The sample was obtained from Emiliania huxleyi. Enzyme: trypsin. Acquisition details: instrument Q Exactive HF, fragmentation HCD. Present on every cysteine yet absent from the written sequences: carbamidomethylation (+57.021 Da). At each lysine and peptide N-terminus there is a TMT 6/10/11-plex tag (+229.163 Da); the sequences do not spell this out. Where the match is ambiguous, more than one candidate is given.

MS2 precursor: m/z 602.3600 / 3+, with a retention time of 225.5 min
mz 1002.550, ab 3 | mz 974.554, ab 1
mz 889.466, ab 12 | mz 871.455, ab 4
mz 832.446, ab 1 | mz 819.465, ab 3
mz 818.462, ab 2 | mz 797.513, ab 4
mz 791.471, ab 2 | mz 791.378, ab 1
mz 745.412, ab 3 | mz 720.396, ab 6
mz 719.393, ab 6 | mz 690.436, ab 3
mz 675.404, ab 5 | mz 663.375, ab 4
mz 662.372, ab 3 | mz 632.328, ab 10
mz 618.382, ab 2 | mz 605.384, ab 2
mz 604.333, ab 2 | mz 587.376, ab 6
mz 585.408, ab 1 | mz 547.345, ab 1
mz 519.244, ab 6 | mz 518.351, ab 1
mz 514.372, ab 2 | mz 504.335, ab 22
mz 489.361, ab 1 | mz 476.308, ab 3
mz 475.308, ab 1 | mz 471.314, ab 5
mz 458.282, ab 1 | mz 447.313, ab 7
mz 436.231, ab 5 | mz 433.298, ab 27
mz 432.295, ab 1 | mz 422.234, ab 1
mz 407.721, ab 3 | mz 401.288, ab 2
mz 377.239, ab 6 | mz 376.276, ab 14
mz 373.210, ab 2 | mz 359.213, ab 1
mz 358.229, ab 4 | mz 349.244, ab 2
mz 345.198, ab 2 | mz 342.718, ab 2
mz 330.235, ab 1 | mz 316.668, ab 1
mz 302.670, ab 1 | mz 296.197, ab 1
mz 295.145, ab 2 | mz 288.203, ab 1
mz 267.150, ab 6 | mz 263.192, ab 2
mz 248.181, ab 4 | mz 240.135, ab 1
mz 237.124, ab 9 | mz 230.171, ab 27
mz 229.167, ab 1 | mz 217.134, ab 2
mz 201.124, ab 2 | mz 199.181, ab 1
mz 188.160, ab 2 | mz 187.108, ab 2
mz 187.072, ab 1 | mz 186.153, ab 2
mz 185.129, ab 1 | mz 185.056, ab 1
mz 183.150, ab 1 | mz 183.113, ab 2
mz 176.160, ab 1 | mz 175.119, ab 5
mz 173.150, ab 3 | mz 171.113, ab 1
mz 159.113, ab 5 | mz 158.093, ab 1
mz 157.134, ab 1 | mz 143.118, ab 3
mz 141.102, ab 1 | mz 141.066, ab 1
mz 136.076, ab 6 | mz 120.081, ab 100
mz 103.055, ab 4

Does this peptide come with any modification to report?
No, none to report.

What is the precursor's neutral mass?
That works out to 1804.058 Da: (m/z − 1.00728) × 3.

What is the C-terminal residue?
K = lysine.

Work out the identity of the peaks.
376.28 = y(1) | 433.30 = y(2) | 504.34 = y(3) | 690.44 = y(5) | 587.38 = y(10)++ | 359.21 = b(1) | 519.24 = b(2) | 632.33 = b(3) | 745.41 = b(4) | 832.45 = b(5) | 889.47 = b(6) | 1002.55 = b(7) | 871.46 = b(6)-H2O | 604.33 = a(3) | 974.55 = a(7) | 230.17 = cleaved tag

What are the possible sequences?
ECLLSGLLSVAGK
How sure: confident, 99%
Competing matches: none close

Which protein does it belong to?
Rab GDP dissociation inhibitor (EHUX00137_LOCUS8543, A0A7S3W5N4), residues 54 to 66 (other genes whose proteins hold it: 1).